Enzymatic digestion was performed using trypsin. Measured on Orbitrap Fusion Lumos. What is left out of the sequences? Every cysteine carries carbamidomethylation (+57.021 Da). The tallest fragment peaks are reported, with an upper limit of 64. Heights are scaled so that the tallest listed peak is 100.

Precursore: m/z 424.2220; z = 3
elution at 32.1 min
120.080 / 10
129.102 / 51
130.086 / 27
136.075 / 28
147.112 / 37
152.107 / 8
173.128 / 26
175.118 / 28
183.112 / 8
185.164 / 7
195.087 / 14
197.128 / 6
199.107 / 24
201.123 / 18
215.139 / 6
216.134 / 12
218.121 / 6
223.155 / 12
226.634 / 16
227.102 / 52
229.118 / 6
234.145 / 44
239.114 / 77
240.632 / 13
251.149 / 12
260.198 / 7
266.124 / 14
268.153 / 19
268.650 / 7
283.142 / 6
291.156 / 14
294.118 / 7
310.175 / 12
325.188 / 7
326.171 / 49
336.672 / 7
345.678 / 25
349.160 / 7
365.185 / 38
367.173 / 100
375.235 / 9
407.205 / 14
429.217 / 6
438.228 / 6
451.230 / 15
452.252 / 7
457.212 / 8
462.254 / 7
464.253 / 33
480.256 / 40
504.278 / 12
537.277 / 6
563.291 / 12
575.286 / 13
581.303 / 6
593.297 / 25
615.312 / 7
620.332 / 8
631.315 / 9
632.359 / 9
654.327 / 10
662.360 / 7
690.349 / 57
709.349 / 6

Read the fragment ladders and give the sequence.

A precursor at m/z 424.2220 with charge 3+ means a neutral mass of 1269.644 Da.

The y series is read from the C-terminus and starts from water plus a proton (19.018):
y1 147.112: +128.094 = K
y2 234.145: +87.033 = S
y3 365.185: +131.040 = M
y4 464.253: +99.068 = V
y5 593.297: +129.044 = E
y6 690.349: +97.052 = P
From the last y ion to the intact peptide (MH+): 580.30 = an unassigned stretch

The b series is read from the N-terminus and starts from a proton (1.007):
b2 239.114: +238.107 = perhaps H + T (order unknown)
b3 367.173: +128.059 = Q
b4 480.256: +113.083 = L/I
b5 581.303: +101.047 = T

Combined: <gap 238.107>QLTPEVMSK. These steps give only the mass of each gap. L stands for leucine or isoleucine, which have the same mass.

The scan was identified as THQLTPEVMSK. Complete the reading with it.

238.107 = TH (calculated 238.107)
Whole peptide: calculated 1269.639 Da, measured 1269.644.

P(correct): 0.99
Assigned peaks: y1-H2O = 129.102; y1-NH3 = 130.086; y1 = 147.112; LT-H2O internal = 197.128; TP internal = 199.107; EV-CO internal = 201.123; LT internal = 215.139; y2-H2O = 216.134; PE internal = 227.102; EV internal = 229.118; y2 = 234.145; b2 = 239.114; b4++ = 240.632; HQ internal = 266.124; b5++ = 291.156; PEV internal = 326.171; y6-H2O++ = 336.672; y6++ = 345.678; b3-H2O = 349.160; y3 = 365.185; b3 = 367.173; PEVM internal = 457.212; y4 = 464.253; b4 = 480.256; b5-H2O = 563.291; y5-H2O = 575.286; b5 = 581.303; y5 = 593.297; y6 = 690.349